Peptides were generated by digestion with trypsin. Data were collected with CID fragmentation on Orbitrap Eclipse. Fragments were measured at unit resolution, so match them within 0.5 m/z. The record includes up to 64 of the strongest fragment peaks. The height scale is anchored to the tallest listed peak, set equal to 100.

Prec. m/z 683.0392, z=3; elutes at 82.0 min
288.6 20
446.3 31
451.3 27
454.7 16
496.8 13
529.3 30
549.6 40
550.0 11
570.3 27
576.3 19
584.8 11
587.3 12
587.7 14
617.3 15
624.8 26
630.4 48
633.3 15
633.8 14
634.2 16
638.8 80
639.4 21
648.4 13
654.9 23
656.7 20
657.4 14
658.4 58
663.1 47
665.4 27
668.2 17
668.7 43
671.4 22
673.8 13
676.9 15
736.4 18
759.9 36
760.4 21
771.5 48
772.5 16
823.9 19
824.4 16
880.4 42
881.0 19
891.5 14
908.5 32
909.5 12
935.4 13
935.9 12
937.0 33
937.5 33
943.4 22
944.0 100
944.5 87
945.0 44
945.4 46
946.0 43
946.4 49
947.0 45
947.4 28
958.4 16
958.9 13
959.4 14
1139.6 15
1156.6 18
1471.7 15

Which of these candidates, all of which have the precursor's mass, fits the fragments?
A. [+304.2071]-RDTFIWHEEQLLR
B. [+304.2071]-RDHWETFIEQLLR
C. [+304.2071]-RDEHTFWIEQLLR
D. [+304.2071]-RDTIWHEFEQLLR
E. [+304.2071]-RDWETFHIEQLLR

It is E, [+304.2071]-RDWETFHIEQLLR. Series b and y, matched ions: 14 for A, 13 for B, 14 for C, 11 for D and 20 for E.

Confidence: 0.99
Peak annotations:
b2++ 288.6
b4++ 446.3
y7++ 454.7
b5++ 496.8
y4 529.3
b10+++ 549.6
b2 576.3
b11+++ 587.7
b7++ 638.8
y5 658.4
y11++ 736.4
b9++ 759.9
y6 771.5
y6 isotope 772.5
b10++ 823.9
b11++ 880.4
b4 891.5
y7 908.5
y7 isotope 909.5
b12++ 937.0
b6 1139.6
y9 1156.6
y11 1471.7